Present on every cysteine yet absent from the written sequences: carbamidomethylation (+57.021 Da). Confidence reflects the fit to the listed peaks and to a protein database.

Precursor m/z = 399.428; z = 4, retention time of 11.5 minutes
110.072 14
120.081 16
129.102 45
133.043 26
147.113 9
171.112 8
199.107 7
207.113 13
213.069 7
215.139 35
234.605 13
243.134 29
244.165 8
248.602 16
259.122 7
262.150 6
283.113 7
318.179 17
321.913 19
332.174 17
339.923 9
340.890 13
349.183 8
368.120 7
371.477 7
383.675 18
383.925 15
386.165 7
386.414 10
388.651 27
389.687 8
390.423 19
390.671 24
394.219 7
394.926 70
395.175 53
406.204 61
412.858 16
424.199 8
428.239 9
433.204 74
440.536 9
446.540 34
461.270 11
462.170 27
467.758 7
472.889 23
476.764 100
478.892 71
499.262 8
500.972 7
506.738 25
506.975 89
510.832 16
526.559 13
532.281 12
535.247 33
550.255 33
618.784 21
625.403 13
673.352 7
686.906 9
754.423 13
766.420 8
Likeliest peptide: CPTHSFSDKEGSSR
Certainty: confident
Not ruled out: none in contention
Modified residues: only the fixed ones
Elemental formula: C64H99N21O25S
Intensity explained: 46%
Cleavages seen: 12 of 13
Measured neutral mass: 1593.683 Da
Order not shown by the fragments: S13-R14
Peaks accounted for: y2 +SR (262.150); y3 +S (349.183); y4 +G (406.204); y5 +E (535.247); y6^2+ +K (332.174); y7^2+ +D (389.687); y8^2+ +S (433.204); y9^2+ +F (506.738); y10^2+ +S (550.255); y11^2+ +H (618.784); y11^3+ (412.858); y12^3+ +T (446.540); y13^3+ +P (478.892); b4^2+ (248.602); y5-H2O^2+ (259.122); y8-H2O^2+ (424.199); b5-H2O^2+ (283.113); a1 (133.043); p-H2O^4+ (394.926); p-NH3^4+ (395.175); internal-PT-CO (171.112); internal-PT (199.107); H immonium (110.072); F immonium (120.081)

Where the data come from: Conditions of this sample: run type: standard. Method used for fragmentation: HCD. These are synthetic peptides, not a digest.